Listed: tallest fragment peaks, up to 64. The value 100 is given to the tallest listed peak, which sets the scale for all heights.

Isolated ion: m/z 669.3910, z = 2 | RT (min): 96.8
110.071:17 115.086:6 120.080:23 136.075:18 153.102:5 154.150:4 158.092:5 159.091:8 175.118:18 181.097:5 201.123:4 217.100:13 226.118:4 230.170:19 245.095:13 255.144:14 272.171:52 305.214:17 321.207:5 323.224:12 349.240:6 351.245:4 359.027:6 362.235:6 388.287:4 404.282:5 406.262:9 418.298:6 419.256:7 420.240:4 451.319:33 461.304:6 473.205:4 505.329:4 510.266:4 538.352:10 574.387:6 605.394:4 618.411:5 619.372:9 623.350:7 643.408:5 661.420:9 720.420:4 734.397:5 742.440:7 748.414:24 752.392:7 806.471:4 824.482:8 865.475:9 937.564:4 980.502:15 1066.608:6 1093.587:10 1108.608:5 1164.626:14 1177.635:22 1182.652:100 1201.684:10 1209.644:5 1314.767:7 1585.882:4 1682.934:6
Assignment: (tmtpro)-GVLSYLEPR [almost certain, 99%]
Theoretical neutral mass: 1336.7675 Da | Mass error: -0.1 ppm | Intensity explained: 25% | Cleavages seen: 8 of 8 | Protein: Chondroitin sulfate proteoglycan 4 (Cspg4, Q8VHY0) | Neutral mass: 1336.767 Da | Residues the ladder does not order: none
Peak labels: imm Y 136.075 | y1-NH3 158.092 | y1 175.118 | y2-NH3 255.144 | y2 272.171 | intact tag 305.214 | b1 362.235 | b2 461.304 | b3 574.387 | b4-H2O 643.408 | b4 661.420 | b5-H2O 806.471 | b5 824.482 | b6 937.564 | b7 1066.608

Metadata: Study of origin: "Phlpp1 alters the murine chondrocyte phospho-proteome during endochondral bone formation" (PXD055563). In terms of species, the sample is from Mus musculus. Recorded for this sample: material: chondrocytes; extract: total protein (unenriched); fraction: 12. Protein cleavage by trypsin. The instrument was Orbitrap Fusion Lumos.